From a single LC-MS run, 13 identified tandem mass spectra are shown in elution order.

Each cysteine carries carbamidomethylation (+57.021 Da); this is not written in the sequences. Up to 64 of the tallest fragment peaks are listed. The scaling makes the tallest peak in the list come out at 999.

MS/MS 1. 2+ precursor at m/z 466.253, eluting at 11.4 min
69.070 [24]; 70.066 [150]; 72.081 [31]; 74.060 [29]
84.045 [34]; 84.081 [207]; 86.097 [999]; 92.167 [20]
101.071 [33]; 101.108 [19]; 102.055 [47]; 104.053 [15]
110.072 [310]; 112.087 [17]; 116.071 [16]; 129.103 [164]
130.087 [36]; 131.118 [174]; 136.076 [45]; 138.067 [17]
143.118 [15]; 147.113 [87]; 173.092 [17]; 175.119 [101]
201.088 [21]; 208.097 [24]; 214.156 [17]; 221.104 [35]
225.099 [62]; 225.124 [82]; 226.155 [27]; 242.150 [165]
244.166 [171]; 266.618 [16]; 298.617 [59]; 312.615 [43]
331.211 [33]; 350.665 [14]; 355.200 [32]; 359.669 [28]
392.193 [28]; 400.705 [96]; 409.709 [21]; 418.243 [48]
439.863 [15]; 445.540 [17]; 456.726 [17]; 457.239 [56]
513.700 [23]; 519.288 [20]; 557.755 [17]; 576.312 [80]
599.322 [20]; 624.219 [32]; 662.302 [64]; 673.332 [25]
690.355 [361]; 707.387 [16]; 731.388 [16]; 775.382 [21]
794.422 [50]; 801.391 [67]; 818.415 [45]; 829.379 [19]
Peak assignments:
175.119: y_1 +R
331.211: y_3 +GV
418.243: y_4 +S
519.288: y_5 +T
576.312: y_6 +G
690.355: y_7 +N
818.415: y_8 +Q
409.709: y_8++
242.150: b_2 +IQ
673.332: y_7-NH3
801.391: y_8-NH3
400.705: y_8-H2O++
225.124: b_2-NH3
214.156: a_2
72.081: immonium V
74.060: immonium T
84.045: immonium Q-NH3
86.097: immonium L/I
101.071: immonium Q
112.087: immonium R-NH3
Putative peptide: IQNGTSGVR
Conf.: almost certain, 99%

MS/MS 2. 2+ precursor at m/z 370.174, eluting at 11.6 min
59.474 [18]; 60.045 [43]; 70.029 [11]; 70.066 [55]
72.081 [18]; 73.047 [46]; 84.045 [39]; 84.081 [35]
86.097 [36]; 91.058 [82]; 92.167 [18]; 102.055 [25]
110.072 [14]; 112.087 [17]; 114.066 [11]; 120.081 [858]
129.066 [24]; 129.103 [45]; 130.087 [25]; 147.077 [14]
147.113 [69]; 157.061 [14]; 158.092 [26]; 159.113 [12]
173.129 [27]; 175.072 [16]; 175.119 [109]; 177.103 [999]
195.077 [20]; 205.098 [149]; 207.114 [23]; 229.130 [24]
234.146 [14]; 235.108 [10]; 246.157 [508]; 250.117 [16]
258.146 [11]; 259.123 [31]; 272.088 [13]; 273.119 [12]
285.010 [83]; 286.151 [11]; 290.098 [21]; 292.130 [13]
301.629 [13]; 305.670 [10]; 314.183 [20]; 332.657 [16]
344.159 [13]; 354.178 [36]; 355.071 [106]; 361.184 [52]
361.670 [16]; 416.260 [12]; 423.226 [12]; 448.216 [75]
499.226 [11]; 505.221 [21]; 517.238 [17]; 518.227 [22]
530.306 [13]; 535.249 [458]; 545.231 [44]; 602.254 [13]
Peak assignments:
175.119: y_1 +R
246.157: y_2 +A
361.184: y_3 +D
448.216: y_4 +S
535.249: y_5 +S
205.098: b_2 +GF
292.130: b_3 +S
158.092: y_1-NH3
229.130: y_2-NH3
344.159: y_3-NH3
517.238: y_5-H2O
518.227: y_5-NH3
259.123: y_5-H2O++
332.657: y_6-H2O++
177.103: a_2
147.077: int SS-CO
157.061: int SS-H2O
175.072: int SS
207.114: int FS-CO
235.108: int FS
272.088: int SSD-H2O
290.098: int SSD
60.045: immonium S
112.087: immonium R-NH3
120.081: immonium F
Putative peptide: GFSSDAR
Conf.: almost certain, 99%

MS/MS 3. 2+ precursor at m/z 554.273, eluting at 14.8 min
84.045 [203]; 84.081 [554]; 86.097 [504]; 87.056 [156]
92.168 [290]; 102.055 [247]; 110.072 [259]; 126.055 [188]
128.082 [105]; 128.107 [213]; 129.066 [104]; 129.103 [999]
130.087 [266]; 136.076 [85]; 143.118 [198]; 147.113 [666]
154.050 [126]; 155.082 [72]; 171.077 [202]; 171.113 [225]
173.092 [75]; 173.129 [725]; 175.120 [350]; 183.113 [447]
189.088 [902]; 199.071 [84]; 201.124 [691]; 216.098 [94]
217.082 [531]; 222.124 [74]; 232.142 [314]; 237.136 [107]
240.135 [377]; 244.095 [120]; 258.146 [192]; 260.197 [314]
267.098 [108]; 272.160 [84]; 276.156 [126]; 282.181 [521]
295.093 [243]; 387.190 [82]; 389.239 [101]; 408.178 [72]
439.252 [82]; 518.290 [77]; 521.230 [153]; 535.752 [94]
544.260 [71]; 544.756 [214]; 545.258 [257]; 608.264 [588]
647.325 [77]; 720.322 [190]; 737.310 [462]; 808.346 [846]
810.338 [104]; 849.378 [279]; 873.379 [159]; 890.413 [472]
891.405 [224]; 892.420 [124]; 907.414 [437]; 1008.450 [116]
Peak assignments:
175.120: y_1 +R
232.142: y_2 +G
521.230: y_5 +SSD
608.264: y_6 +S
737.310: y_7 +E
808.346: y_8 +A
907.414: y_9 +V
201.124: b_2 +VT
183.113: b_2-H2O
282.181: b_3-H2O
173.129: a_2
545.258: p-H2O++
272.160: int TVA
387.190: int VAES
84.045: immonium E-H2O
102.055: immonium E
Putative peptide: VTVAESSSDGR
Conf.: almost certain, 99%

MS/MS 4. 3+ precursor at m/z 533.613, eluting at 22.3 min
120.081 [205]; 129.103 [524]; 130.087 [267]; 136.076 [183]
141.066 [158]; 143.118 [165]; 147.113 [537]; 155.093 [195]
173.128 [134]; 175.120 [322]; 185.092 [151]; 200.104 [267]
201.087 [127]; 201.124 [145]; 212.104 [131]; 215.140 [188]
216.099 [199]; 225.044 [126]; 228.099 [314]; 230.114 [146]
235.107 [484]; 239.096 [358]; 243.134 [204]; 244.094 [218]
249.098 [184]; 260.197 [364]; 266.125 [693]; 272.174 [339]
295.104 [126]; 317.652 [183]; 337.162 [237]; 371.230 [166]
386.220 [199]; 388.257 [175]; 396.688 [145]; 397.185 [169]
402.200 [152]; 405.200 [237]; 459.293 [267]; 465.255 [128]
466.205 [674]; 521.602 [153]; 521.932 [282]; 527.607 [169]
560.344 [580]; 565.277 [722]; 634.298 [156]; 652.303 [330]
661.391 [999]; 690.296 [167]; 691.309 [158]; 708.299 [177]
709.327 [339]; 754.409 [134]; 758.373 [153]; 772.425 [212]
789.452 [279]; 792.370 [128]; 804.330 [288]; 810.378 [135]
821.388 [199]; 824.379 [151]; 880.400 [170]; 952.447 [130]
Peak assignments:
147.113: y_1 +K
260.197: y_2 +L
388.257: y_3 +Q
459.293: y_4 +A
560.344: y_5 +T
661.391: y_6 +T
789.452: y_7 +Q
266.125: b_2 +HQ
337.162: b_3 +A
466.205: b_4 +E
565.277: b_5 +V
652.303: b_6 +S
709.327: b_7 +G
810.378: b_8 +T
129.103: y_1-H2O
130.087: y_1-NH3
371.230: y_3-NH3
772.425: y_7-NH3
386.220: y_7-H2O++
465.255: y_9-H2O++
249.098: b_2-NH3
634.298: b_6-H2O
317.652: b_6-H2O++
691.309: b_7-H2O
792.370: b_8-H2O
396.688: b_8-H2O++
397.185: b_8-NH3++
527.607: p-H2O+++
200.104: int QA
201.087: int AE
212.104: int TQ-H2O
230.114: int TQ
402.200: int QTTA
Putative peptide: HQAEVSGTQTTAQLK
Conf.: almost certain, 99%

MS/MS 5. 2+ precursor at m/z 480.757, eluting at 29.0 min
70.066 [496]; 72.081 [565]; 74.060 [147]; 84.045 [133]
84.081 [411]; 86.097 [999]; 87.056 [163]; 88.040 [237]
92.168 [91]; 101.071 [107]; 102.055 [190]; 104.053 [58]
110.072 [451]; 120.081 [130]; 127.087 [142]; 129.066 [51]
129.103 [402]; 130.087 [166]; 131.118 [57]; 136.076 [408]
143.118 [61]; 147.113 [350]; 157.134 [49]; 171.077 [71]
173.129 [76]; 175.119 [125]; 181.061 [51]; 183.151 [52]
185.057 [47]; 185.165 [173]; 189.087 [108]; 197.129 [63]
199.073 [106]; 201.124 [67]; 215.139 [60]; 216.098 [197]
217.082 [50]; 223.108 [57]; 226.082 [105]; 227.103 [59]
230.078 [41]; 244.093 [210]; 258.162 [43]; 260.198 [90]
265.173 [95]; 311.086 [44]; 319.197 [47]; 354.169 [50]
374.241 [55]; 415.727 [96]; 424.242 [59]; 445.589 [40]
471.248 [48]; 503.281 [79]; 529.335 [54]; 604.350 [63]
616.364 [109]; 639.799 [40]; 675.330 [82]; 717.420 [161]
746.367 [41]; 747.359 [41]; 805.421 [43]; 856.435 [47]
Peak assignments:
147.113: y_1 +K
260.198: y_2 +L
374.241: y_3 +N
503.281: y_4 +E
616.364: y_5 +L
717.420: y_6 +T
244.093: b_2 +NE
129.103: y_1-H2O
130.087: y_1-NH3
226.082: b_2-H2O
87.056: a_1
216.098: a_2
74.060: immonium T
84.045: immonium E-H2O
84.081: immonium K-NH3
86.097: immonium L/I
102.055: immonium E
Putative peptide: NETLENLK
Conf.: almost certain, 99%

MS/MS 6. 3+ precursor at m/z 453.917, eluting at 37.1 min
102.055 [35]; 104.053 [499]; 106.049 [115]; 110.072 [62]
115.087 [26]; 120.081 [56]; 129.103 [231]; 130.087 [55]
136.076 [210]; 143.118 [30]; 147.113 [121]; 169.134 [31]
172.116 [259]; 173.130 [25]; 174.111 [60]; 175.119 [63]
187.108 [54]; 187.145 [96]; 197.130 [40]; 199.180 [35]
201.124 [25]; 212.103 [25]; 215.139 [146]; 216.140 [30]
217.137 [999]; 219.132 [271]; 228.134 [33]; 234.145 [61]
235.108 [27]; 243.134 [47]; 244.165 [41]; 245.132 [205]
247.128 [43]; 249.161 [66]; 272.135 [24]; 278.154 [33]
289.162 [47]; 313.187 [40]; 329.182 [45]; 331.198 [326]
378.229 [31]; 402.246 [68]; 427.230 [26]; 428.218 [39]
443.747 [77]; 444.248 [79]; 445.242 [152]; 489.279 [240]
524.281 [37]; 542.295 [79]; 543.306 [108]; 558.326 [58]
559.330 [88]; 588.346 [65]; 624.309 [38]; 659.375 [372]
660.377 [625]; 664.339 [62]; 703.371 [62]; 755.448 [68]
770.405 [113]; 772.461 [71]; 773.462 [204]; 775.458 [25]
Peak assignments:
175.119: y_1 +R
402.246: y_3 +NL
489.279: y_4 +S
588.346: y_5 +V
201.124: b_2 +TV
329.182: b_4 +AG
542.295: b_7 +GGV
524.281: b_7-H2O
173.130: a_2
244.165: a_3
102.055: immonium E
Putative peptide: TVAGGGVETVSNLR
Conf.: highly likely, 85%
Alternative assignments: something else [less likely, 15%]

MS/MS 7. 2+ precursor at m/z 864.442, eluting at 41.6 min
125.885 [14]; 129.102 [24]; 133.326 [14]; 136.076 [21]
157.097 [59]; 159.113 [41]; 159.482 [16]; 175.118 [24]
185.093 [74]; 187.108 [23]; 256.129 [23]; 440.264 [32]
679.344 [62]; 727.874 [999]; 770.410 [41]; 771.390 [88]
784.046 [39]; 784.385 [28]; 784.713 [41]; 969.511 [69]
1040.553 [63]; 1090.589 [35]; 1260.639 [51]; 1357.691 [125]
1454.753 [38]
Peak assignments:
175.118: y_1 +R
440.264: y_4 +PAP
770.410: y_8
969.511: y_10 +AQ
1040.553: y_11 +A
1260.639: y_13 +GY
1357.691: y_14 +P
679.344: y_14++
1454.753: y_15 +P
727.874: y_15++
771.390: y_16++ +S
187.108: b_2 +SV
256.129: b_3-H2O
159.113: a_2
157.097: int SP-CO
185.093: int SP
136.076: immonium Y
Putative peptide: SVSPPGYAAQTAASPAPR
Conf.: almost certain, 99%

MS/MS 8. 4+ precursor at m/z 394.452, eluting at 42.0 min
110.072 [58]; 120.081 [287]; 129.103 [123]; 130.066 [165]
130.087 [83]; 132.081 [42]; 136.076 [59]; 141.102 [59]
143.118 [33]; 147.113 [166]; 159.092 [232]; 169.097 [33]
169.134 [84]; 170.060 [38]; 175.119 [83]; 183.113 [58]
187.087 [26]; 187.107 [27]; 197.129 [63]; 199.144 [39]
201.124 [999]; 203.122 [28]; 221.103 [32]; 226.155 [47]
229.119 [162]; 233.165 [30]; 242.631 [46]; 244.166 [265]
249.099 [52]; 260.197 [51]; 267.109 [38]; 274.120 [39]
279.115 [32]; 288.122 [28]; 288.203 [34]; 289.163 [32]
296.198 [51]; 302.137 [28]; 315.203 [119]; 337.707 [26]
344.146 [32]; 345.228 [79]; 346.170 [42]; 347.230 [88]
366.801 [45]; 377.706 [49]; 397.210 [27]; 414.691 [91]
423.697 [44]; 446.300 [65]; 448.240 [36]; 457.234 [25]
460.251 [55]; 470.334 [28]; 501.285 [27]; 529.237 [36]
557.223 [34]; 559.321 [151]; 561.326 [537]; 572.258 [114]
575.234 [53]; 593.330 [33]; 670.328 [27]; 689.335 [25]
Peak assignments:
147.113: y_1 +K
244.166: y_2 +P
315.203: y_3 +A
501.285: y_4 +W
267.109: b_2 +EH
575.234: b_5 +NGH
288.122: b_5++
423.697: b_8++ +ITG
129.103: y_1-H2O
130.087: y_1-NH3
226.155: y_2-H2O
242.631: y_4-NH3++
249.099: b_2-H2O
557.223: b_5-H2O
279.115: b_5-H2O++
414.691: b_8-H2O++
529.237: b_10-NH3++
110.072: immonium H
159.092: immonium W
Putative peptide: EHNGHITGIDWAPK
Conf.: almost certain, 99%

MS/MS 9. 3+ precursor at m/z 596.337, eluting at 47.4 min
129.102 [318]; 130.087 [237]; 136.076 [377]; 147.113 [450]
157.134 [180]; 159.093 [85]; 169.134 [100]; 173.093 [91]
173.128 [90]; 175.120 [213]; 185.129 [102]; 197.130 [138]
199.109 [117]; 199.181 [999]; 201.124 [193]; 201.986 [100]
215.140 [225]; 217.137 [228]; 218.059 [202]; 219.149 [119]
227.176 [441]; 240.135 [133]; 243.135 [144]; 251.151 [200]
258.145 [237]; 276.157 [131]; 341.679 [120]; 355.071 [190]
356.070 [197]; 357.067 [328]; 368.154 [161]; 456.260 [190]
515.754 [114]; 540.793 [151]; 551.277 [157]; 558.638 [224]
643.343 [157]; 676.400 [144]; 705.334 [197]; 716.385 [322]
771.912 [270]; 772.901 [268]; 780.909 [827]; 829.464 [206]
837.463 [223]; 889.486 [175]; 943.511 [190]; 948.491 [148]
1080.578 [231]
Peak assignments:
147.113: y_1 +K
276.157: y_2 +E
829.464: y_8
943.511: y_9 +N
1080.578: y_10 +H
540.793: y_10++
716.385: y_13++ +THI
780.909: y_14++ +E
837.463: y_15++ +L
558.638: y_15+++
227.176: b_2 +LL
129.102: y_1-H2O
130.087: y_1-NH3
258.145: y_2-H2O
771.912: y_14-H2O++
199.181: a_2
157.134: int LA-CO
185.129: int LA
215.140: int LE-CO
243.135: int LE
251.151: int HI
368.154: int ETH
Putative peptide: LLETHIHNQGLAAIEK
Conf.: almost certain, 99%

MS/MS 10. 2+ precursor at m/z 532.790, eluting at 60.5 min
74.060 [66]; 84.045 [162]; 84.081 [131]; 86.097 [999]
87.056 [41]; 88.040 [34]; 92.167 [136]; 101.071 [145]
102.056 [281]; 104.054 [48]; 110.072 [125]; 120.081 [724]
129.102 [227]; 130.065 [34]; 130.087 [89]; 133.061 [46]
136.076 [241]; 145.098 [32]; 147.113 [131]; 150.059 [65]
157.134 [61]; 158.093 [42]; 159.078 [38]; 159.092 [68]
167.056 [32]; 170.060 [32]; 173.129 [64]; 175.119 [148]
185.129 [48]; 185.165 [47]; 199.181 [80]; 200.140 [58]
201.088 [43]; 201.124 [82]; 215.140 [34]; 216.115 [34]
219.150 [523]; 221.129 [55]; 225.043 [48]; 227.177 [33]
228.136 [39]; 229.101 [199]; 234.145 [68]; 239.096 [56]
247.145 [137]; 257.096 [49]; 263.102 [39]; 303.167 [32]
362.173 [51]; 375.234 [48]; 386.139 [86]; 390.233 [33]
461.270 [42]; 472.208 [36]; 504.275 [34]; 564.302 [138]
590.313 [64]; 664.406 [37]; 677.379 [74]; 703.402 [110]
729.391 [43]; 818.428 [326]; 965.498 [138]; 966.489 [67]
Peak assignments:
147.113: y_1 +K
234.145: y_2 +S
461.270: y_4 +NL
590.313: y_5 +E
703.402: y_6 +L
818.428: y_7 +D
965.498: y_8 +F
247.145: b_2 +VF
362.173: b_3 +D
129.102: y_1-H2O
130.087: y_1-NH3
219.150: a_2
173.129: int LS-CO
200.140: int NL-CO
201.124: int LS
228.136: int NL
263.102: int FD
472.208: int DLEN
84.045: immonium E-H2O
84.081: immonium K-NH3
86.097: immonium L/I
87.056: immonium N
88.040: immonium D
102.056: immonium E
120.081: immonium F
Putative peptide: VFDLENLSK
Conf.: almost certain, 99%

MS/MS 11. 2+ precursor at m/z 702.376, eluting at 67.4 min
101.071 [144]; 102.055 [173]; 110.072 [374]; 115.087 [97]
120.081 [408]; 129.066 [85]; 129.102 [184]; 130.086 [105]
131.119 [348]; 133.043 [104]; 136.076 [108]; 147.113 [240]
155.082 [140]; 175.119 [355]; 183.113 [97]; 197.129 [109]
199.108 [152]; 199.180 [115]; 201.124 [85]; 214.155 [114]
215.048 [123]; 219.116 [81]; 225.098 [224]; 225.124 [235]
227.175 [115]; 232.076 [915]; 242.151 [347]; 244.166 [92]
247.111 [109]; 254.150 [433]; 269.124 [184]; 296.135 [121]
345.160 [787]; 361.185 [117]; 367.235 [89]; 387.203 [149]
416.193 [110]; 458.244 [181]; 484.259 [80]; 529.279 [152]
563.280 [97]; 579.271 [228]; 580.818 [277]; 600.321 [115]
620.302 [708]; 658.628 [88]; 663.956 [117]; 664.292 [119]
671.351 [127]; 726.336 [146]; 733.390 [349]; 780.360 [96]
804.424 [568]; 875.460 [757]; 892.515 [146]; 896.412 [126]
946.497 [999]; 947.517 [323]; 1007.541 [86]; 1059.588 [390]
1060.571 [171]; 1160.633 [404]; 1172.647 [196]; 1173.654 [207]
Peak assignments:
175.119: y_1 +R
361.185: y_3 +GE
563.280: y_5 +TT
620.302: y_6 +G
733.390: y_7 +L
804.424: y_8 +A
875.460: y_9 +A
946.497: y_10 +A
1059.588: y_11 +L
232.076: b_2 +AC
345.160: b_3 +L
458.244: b_4 +L
529.279: b_5 +A
600.321: b_6 +A
671.351: b_7 +A
199.180: int LL-CO
227.175: int LL
242.151: int ALG
102.055: immonium E
133.043: immonium C(cam)
Putative peptide: ACLLAAALGTTGER
Conf.: almost certain, 99%

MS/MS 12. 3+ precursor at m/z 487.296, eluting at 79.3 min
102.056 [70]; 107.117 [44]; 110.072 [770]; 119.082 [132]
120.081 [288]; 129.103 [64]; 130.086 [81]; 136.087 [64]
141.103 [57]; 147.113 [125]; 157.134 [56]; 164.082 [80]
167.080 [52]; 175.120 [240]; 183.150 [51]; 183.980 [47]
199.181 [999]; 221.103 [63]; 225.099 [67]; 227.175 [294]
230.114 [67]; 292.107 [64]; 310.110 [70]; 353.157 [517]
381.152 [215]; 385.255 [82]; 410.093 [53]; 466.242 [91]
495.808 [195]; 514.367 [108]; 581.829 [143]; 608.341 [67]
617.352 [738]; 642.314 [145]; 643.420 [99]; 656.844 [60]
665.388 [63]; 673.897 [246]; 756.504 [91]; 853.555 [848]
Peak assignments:
175.120: y_1 +R
514.367: y_4 +LLL
643.420: y_5 +E
756.504: y_6 +I
853.555: y_7 +P
495.808: y_8++ +H
581.829: y_10++ +GD
617.352: y_11++ +A
673.897: y_12++ +L
227.175: b_2 +LL
608.341: y_11-H2O++
665.388: y_12-NH3++
199.181: a_2
381.152: int AGDH
102.056: immonium E
110.072: immonium H
Putative peptide: LLAGDHPIELLLR
Conf.: almost certain, 99%

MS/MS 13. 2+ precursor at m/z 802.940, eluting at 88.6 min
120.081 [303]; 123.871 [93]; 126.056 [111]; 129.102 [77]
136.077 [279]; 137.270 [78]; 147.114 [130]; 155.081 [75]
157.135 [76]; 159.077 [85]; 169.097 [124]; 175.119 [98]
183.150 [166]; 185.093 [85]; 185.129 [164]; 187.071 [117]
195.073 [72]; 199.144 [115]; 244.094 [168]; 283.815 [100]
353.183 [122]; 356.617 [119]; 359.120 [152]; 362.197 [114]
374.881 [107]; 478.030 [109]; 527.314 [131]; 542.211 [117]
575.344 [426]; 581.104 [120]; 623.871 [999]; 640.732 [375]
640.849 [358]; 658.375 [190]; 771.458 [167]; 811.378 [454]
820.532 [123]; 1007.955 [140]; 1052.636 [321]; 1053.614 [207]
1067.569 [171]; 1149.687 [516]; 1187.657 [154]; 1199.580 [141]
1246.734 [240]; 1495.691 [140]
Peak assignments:
175.119: y_1 +R
658.375: y_5
771.458: y_6 +L
1052.636: y_9 +PAI
1149.687: y_10 +P
575.344: y_10++
1246.734: y_11 +P
623.871: y_11++
187.071: b_2 +AD
244.094: b_3 +G
359.120: b_4 +D
159.077: a_2
Putative peptide: ADGDPPPAILWLSPR
Conf.: highly likely, 90%

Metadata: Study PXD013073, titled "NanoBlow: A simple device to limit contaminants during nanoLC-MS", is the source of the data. The biological material was derived from Mus musculus. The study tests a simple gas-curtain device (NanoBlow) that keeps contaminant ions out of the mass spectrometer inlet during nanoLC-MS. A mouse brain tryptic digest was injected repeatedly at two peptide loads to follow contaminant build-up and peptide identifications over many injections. Whole mouse brain lysed in SDC, reduced/alkylated, trypsin digested, HLB-SPE cleanup; Easy-nLC 1000 with 7 cm C18-AQ column, 12 or 120 min gradients, Q Exactive positive mode, top-15 DDA HCD. Conditions of this sample: material: brain tryptic digest; dose: 100 ng peptide injected. The protease used was trypsin. Measured on Q Exactive (HCD).